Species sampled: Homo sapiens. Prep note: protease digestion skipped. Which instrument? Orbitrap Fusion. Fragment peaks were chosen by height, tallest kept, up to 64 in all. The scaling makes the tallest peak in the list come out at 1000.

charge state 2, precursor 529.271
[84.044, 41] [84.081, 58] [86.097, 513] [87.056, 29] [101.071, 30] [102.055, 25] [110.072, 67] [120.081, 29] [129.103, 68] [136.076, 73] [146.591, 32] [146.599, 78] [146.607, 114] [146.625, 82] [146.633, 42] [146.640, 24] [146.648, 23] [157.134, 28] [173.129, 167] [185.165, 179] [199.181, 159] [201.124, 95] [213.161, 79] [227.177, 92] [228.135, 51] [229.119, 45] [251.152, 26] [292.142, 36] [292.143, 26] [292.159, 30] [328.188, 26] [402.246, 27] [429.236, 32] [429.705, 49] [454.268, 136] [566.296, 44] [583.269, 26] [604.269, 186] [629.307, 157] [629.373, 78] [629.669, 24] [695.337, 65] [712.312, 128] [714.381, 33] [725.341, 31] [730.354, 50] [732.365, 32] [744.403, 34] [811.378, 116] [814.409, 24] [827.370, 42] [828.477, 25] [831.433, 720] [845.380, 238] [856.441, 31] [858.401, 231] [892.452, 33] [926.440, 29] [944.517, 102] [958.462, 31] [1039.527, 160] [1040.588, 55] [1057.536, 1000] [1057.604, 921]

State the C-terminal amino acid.
That is phenylalanine (F).

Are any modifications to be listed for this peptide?
No reportable modification.

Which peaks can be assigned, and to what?
1057.536 (prec), 86.097 (immonium L/I), 845.380 (y8), 185.165 (a2), 629.307 (y6), 213.161 (b2), 110.072 (immonium H), 730.354 (y7), 827.370 (y8-H2O), 292.142 (internal PGH), 892.452 (b9), 429.236 (b4), 958.462 (y9), 120.081 (immonium F), 328.188 (b3)

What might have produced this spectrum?
VLDTPGHTAF
Conf.: 0.99
Competing matches: none

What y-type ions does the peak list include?
y6, y7, y8 and y9.

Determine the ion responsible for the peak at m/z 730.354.
The peak at m/z 730.354 is the ion y7, which here means the last 7 residues (TPGHTAF), charge 1+.

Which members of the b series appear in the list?
b2, b3, b4 and b9.